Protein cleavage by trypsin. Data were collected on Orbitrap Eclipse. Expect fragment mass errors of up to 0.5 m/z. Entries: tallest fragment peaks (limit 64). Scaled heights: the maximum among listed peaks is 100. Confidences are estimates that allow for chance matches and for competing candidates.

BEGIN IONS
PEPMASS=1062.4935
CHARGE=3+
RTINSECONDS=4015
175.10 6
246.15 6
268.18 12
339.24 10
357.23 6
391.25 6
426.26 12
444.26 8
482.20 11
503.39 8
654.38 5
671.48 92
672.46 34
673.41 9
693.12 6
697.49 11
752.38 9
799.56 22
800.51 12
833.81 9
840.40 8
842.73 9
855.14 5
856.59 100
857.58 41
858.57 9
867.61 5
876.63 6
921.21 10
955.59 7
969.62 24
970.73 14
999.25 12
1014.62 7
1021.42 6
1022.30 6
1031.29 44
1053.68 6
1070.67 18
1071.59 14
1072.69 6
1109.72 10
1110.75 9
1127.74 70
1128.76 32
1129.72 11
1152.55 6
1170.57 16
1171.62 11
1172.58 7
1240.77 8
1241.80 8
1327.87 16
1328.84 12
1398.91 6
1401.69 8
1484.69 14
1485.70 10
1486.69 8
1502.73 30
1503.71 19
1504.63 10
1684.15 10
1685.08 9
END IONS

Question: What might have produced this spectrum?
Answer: YGTC[Carbamidomethyl]PNM[Oxidation]SSGVC[Carbamidomethyl]ATPSTASLGTLGQPAGTVAR
Conf.: 0.99

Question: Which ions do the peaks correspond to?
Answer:
* 175.10 = y1
* 246.15 = y2
* 482.20 = b4
* 503.39 = y5
* 654.38 = y7-NH3
* 671.48 = y7
* 672.46 = y7 isotope
* 799.56 = y8
* 800.51 = y8 isotope
* 833.81 = y18-H2O^2
* 840.40 = b7
* 842.73 = y18^2
* 856.59 = y9
* 857.58 = y9 isotope
* 921.21 = b18-H2O^2
* 969.62 = y10
* 970.73 = y10 isotope
* 1014.62 = b9
* 1053.68 = y11-NH3
* 1070.67 = y11
* 1109.72 = y12-H2O
* 1110.75 = y12-H2O isotope
* 1127.74 = y12
* 1128.76 = y12 isotope
* 1152.55 = b11-H2O
* 1170.57 = b11
* 1171.62 = b11 isotope
* 1240.77 = y13
* 1241.80 = y13 isotope
* 1327.87 = y14
* 1328.84 = y14 isotope
* 1398.91 = y15
* 1401.69 = b13
* 1484.69 = b14-H2O
* 1502.73 = b14
* 1503.71 = b14 isotope
* 1684.15 = y18
* 1685.08 = y18 isotope

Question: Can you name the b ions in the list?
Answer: b4, b7, b9, b11, b13 and b14.

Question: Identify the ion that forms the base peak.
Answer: Assignment for m/z 856.59: y9, i.e. the last 9 residues (GQPAGTVAR), charge 1+.